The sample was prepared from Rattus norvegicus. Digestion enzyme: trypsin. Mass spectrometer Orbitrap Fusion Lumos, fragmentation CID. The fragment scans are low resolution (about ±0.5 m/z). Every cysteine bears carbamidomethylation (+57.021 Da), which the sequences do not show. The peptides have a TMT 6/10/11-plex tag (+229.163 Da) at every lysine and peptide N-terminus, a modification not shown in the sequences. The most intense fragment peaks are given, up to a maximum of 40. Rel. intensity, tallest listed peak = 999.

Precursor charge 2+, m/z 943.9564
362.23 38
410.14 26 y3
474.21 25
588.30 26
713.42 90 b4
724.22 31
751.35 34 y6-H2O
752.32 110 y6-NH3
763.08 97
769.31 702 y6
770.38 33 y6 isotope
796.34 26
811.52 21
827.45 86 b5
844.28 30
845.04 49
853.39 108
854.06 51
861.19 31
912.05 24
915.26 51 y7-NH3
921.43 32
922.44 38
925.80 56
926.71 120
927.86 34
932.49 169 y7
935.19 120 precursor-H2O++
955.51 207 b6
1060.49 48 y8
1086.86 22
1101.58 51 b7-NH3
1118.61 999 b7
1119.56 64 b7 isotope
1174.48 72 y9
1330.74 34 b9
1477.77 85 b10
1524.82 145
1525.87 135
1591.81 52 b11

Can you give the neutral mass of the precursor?
1885.898 Da, where the mass equals 2 times (m/z − 1.00728).

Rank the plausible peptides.
LEQLNQYPDFNNY [0.99]

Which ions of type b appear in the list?
b4, b5, b6, b7, b9, b10 and b11.

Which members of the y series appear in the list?
y3, y6, y7, y8 and y9.